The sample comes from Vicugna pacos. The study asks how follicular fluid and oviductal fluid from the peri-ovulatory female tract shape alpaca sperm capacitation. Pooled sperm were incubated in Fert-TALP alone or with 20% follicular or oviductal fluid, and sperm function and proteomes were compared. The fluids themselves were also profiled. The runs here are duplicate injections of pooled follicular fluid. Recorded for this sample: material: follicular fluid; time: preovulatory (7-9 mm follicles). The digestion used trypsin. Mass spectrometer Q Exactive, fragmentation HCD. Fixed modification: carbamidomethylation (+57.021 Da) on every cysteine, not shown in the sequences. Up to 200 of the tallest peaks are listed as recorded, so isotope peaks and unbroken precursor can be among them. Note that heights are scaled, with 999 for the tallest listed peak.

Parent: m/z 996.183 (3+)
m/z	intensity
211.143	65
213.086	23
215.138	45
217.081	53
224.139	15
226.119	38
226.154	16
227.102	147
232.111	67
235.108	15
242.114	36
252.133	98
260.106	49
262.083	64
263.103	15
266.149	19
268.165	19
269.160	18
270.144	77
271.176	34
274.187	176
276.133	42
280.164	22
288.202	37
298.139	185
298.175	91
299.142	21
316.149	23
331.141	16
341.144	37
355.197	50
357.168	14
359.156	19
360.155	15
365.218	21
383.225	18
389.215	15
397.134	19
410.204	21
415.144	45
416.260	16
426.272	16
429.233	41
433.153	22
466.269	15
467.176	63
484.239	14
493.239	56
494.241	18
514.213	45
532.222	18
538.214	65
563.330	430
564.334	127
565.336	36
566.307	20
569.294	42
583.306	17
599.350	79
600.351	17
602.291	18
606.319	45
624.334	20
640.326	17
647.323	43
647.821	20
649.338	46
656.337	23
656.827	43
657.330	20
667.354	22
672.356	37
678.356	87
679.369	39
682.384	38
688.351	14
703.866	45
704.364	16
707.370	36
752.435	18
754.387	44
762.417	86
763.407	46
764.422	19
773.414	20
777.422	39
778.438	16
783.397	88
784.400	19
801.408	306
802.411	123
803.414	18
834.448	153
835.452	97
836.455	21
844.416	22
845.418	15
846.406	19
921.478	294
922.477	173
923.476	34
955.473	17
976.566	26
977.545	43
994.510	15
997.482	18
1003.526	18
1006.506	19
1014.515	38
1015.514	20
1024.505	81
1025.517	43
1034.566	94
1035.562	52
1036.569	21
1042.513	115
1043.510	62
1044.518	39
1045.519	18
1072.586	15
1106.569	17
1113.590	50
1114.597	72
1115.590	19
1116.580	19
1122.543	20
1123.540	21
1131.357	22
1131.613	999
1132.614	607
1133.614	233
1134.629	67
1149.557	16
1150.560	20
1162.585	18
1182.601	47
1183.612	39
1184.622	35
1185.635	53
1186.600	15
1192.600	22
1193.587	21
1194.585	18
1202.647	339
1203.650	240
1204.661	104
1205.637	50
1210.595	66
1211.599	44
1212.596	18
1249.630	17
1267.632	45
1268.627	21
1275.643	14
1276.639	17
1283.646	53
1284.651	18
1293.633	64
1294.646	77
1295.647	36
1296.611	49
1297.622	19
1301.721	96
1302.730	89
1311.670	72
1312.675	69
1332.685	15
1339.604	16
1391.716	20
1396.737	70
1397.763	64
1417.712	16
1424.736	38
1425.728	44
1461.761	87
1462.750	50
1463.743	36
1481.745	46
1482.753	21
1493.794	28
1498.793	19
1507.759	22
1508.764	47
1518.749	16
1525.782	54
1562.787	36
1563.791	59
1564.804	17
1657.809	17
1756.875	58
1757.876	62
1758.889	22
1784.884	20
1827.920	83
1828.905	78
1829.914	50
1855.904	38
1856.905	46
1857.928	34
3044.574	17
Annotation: 288.202 is y2 +LR | 416.260 is y3 +Q | 563.330 is y4 +F | 678.356 is y5 +D | 777.422 is y6 +V | 389.215 is y6^2+ | 834.448 is y7 +G | 921.478 is y8 +S | 1034.566 is y9 +L | 1131.613 is y10 +P | 566.307 is y10^2+ | 1202.647 is y11 +A | 1301.721 is y12 +V | 1461.761 is y13 +C | 1562.787 is y14 +T | 217.081 is b2 +ES | 433.153 is b4 +SE | 532.222 is b5 +V | 801.408 is b7 +LR | 955.473 is b9 +PG | 1042.513 is b10 +S | 1210.595 is b12 +PA | 1311.670 is b13 +T | 656.337 is b13^2+ | 1424.736 is b14 +L | 1525.782 is b15 +T | 1784.884 is b17 +CV | 1855.904 is b18 +A | 271.176 is y2-NH3 | 1113.590 is y10-H2O | 1114.597 is y10-NH3 | 1185.635 is y11-NH3 | 415.144 is b4-H2O | 514.213 is b5-H2O | 783.397 is b7-H2O | 1024.505 is b10-H2O | 1122.543 is b11-NH3 | 1192.600 is b12-H2O | 1193.587 is b12-NH3 | 1293.633 is b13-H2O | 647.323 is b13-H2O^2+ | 703.866 is b14-H2O^2+ | 1507.759 is b15-H2O | 1508.764 is b15-NH3 | 754.387 is b15-H2O^2+ | 773.414 is a7 | 1014.515 is a10 | 1182.601 is a12 | 1396.737 is a14 | 1756.875 is a17 | 1827.920 is a18 | 211.143 is internal PL | 215.138 is internal TL | 232.111 is internal CV-CO | 235.108 is internal DF-CO | 242.114 is internal PGS | 252.133 is internal PAT-H2O | 260.106 is internal CV | 262.083 is internal TC | 263.103 is internal DF | 268.165 is internal VAP | 270.144 is internal PAT | 276.133 is internal FQ | 280.164 is internal PLS-H2O | 298.139 is internal SEV-H2O | 298.175 is internal PLS | 316.149 is internal SEV | 331.141 is internal CVA | 355.197 is internal PLSG | 359.156 is internal SGVD | 383.225 is internal PATL | 410.204 is internal PGSPA | 429.233 is internal SEVL | 569.294 is internal PLSGVD | 299.142 is internal SEV-H2O isotope | 564.334 is y4 isotope | 565.336 is y4 2nd isotope | 647.821 is b13-H2O^2+ isotope | 704.364 is b14-H2O^2+ isotope | 784.400 is b7-H2O isotope | 802.411 is b7 isotope | 803.414 is b7 2nd isotope | 835.452 is y7 isotope | 836.455 is y7 2nd isotope | 922.477 is y8 isotope | 923.476 is y8 2nd isotope | 1015.514 is a10 isotope | 1035.562 is y9 isotope | 1036.569 is y9 2nd isotope | 1043.510 is b10 isotope | 1044.518 is b10 2nd isotope | 1045.519 is b10 3rd isotope | 1123.540 is b11-NH3 isotope | 1132.614 is y10 isotope | 1133.614 is y10 2nd isotope | 1183.612 is a12 isotope | 1184.622 is a12 2nd isotope | 1194.585 is b12-NH3 isotope | 1203.650 is y11 isotope | 1204.661 is y11 2nd isotope | 1211.599 is b12 isotope | 1212.596 is b12 2nd isotope | 1294.646 is b13-H2O isotope | 1295.647 is b13-H2O 2nd isotope | 1302.730 is y12 isotope | 1312.675 is b13 isotope | 1425.728 is b14 isotope | 1563.791 is y14 isotope | 1564.804 is y14 2nd isotope | 1757.876 is a17 isotope | 1758.889 is a17 2nd isotope | 1856.905 is b18 isotope
Sequence: ESSEVLRPGSPATLTCVAPLSGVDFQLR
Match confidence: secure, 99%
Calculated mass: 2985.5230 Da
Share of listed intensity explained: 75%
Bond coverage: 21 of 27
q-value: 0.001
Protein match: Alpha-1B-glycoprotein isoform X1 (A1BG, A0A6J0B390)
Protein positions: 218-245
Neutral mass: 2985.527 Da
Order not fixed by the main ion series: E1-S2, S3-E4, L6-R7, P8-G9, P11-A12, L27-R28